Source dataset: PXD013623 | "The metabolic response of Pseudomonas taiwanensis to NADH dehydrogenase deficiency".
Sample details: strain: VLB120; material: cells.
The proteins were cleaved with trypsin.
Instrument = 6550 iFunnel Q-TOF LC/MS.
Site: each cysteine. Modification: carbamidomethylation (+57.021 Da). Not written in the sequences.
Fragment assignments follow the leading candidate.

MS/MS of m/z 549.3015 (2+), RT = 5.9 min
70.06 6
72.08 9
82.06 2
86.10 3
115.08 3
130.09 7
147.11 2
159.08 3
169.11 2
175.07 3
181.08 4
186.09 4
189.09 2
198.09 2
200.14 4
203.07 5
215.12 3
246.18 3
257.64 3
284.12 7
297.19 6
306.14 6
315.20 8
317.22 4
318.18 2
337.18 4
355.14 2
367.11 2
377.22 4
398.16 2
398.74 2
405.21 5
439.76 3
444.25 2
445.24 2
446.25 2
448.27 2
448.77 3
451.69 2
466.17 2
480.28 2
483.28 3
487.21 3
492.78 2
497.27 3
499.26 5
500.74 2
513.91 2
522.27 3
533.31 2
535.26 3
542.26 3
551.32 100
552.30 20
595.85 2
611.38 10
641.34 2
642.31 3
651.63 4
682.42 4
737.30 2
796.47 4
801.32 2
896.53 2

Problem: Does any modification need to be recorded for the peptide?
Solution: Negative.

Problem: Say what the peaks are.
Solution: 315.20 -> y3+ +PAK; 611.38 -> y6+ +PAK; 682.42 -> y7+ +A; 796.47 -> y8+ +N; 398.74 -> y8++; 448.27 -> y9++ +V; 203.07 -> b2+ +DS; 487.21 -> b5+ +VNA; 200.14 -> y2-H2O+; 297.19 -> y3-H2O+; 439.76 -> y9-NH3++; 483.28 -> y10-NH3++; 284.12 -> b3-H2O+; 398.16 -> b4-H2O+; 175.07 -> a2+; 70.06 -> immonium P; 72.08 -> immonium V

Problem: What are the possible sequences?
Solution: DSVNAPAKPAK
Assignment confidence: very high, 98%